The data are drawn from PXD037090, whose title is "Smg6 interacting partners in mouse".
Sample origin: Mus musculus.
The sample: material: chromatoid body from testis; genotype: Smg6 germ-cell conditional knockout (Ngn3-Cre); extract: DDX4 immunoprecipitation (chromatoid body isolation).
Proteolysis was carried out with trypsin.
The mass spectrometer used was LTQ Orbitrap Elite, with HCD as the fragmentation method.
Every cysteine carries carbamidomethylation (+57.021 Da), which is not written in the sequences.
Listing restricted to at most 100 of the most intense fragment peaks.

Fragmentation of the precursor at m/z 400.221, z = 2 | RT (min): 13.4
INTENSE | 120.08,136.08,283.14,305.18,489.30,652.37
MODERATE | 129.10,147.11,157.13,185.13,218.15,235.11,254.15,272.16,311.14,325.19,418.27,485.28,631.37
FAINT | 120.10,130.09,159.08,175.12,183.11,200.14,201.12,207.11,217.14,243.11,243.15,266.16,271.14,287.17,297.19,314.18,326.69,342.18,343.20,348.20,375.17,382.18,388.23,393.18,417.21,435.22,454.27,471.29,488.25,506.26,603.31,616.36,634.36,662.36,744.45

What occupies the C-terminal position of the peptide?
Lysine [K].

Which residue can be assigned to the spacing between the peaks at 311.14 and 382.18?
The residue mass of alanine (A) is 71.04, which matches the gap of 71.04.

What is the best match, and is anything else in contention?
* FYALSAK: 99%

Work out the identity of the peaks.
120.08 [imm F], 489.30 [y5], 283.14 [a2], 136.08 [imm Y], 652.37 [y6], 305.18 [y3], 418.27 [y4], 218.15 [y2], 147.11 [y1], 129.10 [y1-H2O], 311.14 [b2], 157.13 [int(AL-CO)], 254.15 [int(ALS-H2O)], 185.13 [int(AL)], 272.16 [int(ALS)], 235.11 [int(YA)], 130.09 [y1-NH3], 471.29 [y5-H2O], 207.11 [int(YA-CO)], 200.14 [y2-H2O], 382.18 [b3], 287.17 [y3-H2O], 343.20 [int(ALSA)], 435.22 [int(YALS)], 201.12 [y2-NH3], 326.69 [y6^2], 634.36 [y6-H2O], 159.08 [int(SA)]

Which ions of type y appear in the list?
y1, y2, y3, y4, y5 and y6.

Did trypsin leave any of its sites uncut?
No missed cleavages.

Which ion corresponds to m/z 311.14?
The ion b2 accounts for m/z 311.14: the first 2 residues (FY), charge 1+.

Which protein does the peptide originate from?
Calreticulin (Calr, P14211), residues 74 to 80.